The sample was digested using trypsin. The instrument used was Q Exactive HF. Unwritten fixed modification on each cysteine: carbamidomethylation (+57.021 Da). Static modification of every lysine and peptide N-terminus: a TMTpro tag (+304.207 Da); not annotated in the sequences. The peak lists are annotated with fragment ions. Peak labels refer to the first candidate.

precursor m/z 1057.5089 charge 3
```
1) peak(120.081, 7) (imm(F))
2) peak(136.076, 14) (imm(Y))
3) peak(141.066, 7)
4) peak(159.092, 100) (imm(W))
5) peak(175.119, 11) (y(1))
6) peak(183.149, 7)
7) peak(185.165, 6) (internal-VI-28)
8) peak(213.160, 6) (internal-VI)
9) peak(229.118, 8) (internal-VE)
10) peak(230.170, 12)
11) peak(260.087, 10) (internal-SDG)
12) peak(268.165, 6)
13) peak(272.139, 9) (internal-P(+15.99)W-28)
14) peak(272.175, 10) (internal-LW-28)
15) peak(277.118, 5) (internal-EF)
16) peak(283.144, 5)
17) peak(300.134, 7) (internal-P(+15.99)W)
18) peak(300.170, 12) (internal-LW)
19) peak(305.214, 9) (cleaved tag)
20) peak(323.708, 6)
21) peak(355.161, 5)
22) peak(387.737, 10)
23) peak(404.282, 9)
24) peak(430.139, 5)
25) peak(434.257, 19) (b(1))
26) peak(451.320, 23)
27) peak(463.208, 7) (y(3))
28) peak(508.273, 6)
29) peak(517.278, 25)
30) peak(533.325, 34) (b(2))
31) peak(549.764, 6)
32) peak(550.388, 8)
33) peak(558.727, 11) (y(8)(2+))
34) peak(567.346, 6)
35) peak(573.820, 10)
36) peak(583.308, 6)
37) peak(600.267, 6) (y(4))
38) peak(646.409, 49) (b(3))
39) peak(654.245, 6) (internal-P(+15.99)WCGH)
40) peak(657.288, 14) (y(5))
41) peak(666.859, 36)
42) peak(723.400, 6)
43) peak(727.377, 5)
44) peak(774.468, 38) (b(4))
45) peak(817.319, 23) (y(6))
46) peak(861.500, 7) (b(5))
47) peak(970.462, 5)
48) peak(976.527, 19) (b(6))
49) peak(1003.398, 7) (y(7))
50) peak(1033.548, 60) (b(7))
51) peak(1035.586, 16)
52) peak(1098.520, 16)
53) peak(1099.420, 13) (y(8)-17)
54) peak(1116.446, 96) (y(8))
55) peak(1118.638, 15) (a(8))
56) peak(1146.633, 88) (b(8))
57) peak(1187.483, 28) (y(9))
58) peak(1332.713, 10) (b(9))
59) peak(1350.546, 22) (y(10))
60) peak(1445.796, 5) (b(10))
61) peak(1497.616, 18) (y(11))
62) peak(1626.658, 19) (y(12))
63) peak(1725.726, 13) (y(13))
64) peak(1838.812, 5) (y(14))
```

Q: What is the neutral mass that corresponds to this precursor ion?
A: Take the m/z, subtract 1.00728, multiply what remains by 3, and you get 3169.505 Da.

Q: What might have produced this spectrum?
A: EVIQSDGLWLVEFYAP(+15.99)WCGHCQR - 0.90

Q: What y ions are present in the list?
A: y1, y3, y4, y5, y6, y7, y8, y9, y10, y11, y12, y13 and y14.

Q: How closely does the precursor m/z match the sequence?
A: -0.8 ppm, based on a calculated m/z of 1057.5098.

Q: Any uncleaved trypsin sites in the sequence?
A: No missed sites.

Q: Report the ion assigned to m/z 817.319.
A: Peak m/z 817.319 -> y(6): the last 6 residues (CGHCQR), charge 1+.